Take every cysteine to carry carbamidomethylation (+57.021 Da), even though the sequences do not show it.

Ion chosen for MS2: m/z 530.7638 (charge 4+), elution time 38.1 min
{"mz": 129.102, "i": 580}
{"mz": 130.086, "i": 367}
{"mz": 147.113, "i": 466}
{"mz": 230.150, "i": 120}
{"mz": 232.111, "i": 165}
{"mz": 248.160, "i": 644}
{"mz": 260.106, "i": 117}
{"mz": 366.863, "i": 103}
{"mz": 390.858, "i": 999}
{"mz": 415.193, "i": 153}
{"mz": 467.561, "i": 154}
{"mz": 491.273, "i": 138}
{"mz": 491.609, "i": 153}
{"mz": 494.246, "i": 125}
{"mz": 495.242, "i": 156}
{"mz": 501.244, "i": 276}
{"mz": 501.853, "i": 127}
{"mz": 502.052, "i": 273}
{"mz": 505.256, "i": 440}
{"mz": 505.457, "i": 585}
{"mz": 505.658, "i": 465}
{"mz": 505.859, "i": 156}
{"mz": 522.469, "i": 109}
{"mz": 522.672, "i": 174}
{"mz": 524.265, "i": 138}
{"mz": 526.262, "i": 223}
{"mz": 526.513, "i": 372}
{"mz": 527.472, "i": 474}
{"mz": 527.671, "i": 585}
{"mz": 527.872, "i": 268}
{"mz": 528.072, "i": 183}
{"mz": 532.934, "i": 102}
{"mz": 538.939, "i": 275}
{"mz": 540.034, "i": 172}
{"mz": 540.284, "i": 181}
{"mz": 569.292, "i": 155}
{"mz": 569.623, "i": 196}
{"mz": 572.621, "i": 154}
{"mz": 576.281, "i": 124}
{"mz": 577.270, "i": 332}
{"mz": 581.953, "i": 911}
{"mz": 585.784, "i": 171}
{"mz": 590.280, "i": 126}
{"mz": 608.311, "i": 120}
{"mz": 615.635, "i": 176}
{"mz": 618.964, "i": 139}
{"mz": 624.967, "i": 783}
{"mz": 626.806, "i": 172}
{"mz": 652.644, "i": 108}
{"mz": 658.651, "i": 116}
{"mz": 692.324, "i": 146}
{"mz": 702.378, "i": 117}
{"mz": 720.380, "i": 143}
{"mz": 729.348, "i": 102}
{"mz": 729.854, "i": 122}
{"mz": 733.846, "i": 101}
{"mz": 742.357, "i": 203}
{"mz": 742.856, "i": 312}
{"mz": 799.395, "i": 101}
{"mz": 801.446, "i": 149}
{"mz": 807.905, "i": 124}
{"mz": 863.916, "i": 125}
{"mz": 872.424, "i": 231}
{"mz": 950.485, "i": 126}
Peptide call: EREARERQDVMTLEETK
Assignment confidence: very high
Chemical formula: C85H146N28O33S | Calculated mass: 2119.0328 Da | Precursor mass error: -3.1 ppm | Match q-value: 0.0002 | Neutral mass: 2119.026 Da | Order not shown by the fragments: E1-E3, A4-D9, V10-M11
Identified fragments: 147.113 y1; 248.160 y2; 720.380 y6; 950.485 y8; 569.292 y14³⁺; 415.193 b3; 585.784 b9²⁺; 390.858 b9³⁺; 467.561 b11³⁺; 501.244 b12³⁺; 807.905 b13²⁺; 538.939 b13³⁺; 872.424 b14²⁺; 581.953 b14³⁺; 624.967 b15³⁺; 658.651 b16³⁺; 129.102 y1-H2O; 130.086 y1-NH3; 230.150 y2-H2O; 577.270 b9-NH3²⁺; 626.806 b10-NH3²⁺; 692.324 b11-NH3²⁺; 742.357 b12-H2O²⁺; 742.856 b12-NH3²⁺; 799.395 b13-NH3²⁺; 863.916 b14-NH3²⁺; 526.262 precursor-H2O⁴⁺; 526.513 precursor-NH3⁴⁺; 569.623 y14³⁺ M+1

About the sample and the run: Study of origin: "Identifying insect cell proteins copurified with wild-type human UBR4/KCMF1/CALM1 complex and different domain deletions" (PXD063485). Material from Trichoplusia ni was analysed. Sample conditions: strain: High Five cells; material: purified recombinant human UBR4/KCMF1/CALM1 complex with copurified insect proteins; extract: HisTrap affinity and size-exclusion purification. Cleavage enzyme: trypsin. These are HCD spectra acquired on Orbitrap Exploris 480.